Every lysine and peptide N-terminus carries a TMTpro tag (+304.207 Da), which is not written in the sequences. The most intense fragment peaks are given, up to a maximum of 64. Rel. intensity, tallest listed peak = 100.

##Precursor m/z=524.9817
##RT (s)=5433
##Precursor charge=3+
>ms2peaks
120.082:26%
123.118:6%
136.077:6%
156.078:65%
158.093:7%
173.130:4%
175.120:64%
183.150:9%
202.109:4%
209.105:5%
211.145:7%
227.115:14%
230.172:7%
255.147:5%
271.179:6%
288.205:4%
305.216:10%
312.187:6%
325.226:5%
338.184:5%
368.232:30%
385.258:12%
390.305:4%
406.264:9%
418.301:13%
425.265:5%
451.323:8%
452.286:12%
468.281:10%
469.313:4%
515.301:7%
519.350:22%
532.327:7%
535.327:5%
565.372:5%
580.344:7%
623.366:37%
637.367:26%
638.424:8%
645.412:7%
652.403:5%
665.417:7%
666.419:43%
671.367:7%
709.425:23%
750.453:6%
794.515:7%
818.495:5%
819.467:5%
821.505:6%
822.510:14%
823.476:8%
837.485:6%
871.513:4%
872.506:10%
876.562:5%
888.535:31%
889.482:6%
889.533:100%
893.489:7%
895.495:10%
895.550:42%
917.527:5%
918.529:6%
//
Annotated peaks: y1 +R at 175.12, y2 +L at 288.21, y3 +H at 425.27, y5 +PT at 623.37, y5^2 at 312.19, y7 +SL at 823.48, b1 +F at 452.29, b2 +Q at 580.34, b3 +G at 637.37, b4 +L at 750.45, b5 +S at 837.49, y1-NH3 at 158.09, y2-NH3 at 271.18, y4-NH3^2 at 255.15, b5-H2O at 819.47, imm F at 120.08, whole tag at 305.22
Sequence: FQGLSLPTHLR [99%]
Mods: only the fixed ones | Error: +7.9 ppm | Share of listed intensity explained: 28% | Bonds covered: 9 of 10 | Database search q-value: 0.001 | Source protein: Large ribosomal subunit protein mL39 (Mrpl39, Q9JKF7) | Location: 294-304 | Residues whose order the peaks leave open: P7-T8

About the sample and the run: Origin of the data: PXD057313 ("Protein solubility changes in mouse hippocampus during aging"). The sample originates from Mus musculus. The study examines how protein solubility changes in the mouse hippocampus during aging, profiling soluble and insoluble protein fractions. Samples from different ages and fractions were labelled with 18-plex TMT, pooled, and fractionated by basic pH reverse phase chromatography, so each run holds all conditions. Sample conditions: run type: fraction series; material: hippocampus; fraction: 20. Digestion protease: trypsin. Measured on Orbitrap Exploris 480 (HCD).